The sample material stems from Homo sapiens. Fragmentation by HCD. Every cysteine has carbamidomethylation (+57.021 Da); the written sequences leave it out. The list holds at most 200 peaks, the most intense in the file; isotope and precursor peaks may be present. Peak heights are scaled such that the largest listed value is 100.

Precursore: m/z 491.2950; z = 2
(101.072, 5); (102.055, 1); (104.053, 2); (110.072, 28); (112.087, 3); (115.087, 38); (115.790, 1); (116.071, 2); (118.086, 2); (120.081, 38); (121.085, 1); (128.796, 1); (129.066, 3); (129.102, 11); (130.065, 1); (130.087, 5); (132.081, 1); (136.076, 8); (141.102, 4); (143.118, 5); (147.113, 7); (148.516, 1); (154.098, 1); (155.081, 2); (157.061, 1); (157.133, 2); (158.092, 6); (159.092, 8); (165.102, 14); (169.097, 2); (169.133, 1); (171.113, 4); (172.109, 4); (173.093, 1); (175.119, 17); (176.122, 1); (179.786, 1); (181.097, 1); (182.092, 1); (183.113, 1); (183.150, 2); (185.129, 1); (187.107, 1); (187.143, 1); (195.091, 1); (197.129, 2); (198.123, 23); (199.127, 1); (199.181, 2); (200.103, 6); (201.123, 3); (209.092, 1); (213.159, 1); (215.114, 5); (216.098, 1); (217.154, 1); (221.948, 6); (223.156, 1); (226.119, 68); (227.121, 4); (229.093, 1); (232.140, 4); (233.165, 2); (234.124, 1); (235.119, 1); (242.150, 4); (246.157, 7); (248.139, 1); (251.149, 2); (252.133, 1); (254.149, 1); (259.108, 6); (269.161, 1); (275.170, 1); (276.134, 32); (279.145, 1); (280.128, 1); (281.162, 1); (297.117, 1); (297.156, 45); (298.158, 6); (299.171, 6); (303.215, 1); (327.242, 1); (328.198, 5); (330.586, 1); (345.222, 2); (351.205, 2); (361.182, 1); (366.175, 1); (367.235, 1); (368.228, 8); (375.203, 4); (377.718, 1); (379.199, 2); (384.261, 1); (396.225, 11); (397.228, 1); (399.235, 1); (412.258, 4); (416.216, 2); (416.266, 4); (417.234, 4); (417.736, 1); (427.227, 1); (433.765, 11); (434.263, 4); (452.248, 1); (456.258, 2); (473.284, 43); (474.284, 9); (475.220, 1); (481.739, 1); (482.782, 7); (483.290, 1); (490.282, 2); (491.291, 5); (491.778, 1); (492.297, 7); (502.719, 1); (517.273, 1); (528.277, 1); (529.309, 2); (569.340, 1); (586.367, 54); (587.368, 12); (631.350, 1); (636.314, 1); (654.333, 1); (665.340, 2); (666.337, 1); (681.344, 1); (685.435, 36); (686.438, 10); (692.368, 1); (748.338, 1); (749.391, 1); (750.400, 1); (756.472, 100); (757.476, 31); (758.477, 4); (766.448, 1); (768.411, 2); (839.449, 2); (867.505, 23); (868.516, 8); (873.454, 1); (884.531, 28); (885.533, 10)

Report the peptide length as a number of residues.
10 residues in total.

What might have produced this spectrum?
  PQAVLGALGR, confident, 99%

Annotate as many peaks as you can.
175.12 (y1), 232.14 (y2), 345.22 (y3), 416.27 (y4), 473.28 (y5), 586.37 (y6), 685.44 (y7), 756.47 (y8), 884.53 (y9), 226.12 (b2), 297.16 (b3), 396.23 (b4), 158.09 (y1-NH3), 215.11 (y2-NH3), 328.20 (y3-NH3), 399.24 (y4-NH3), 456.26 (y5-NH3), 569.34 (y6-NH3), 867.51 (y9-NH3), 209.09 (b2-NH3), 279.15 (b3-H2O), 280.13 (b3-NH3), 379.20 (b4-NH3), 198.12 (a2), 269.16 (a3), 368.23 (a4), 482.78 (p-NH3^2), 129.07 (internal GA), 143.12 (internal AV-CO), 157.13 (internal AL-CO), 171.11 (internal AV), 172.11 (internal QA-CO), 185.13 (internal AL), 200.10 (internal QA), 213.16 (internal VL), 242.15 (internal LGA), 299.17 (internal QAV), 412.26 (internal QAVL), 101.07 (Q immonium), 112.09 (R-NH3 immonium), 176.12 (y1+i), 199.13 (a2+i), 227.12 (b2+i), 298.16 (b3+i), 397.23 (b4+i), 474.28 (y5+i), 587.37 (y6+i), 686.44 (y7+i), 757.48 (y8+i), 758.48 (y8+2i), 885.53 (y9+i)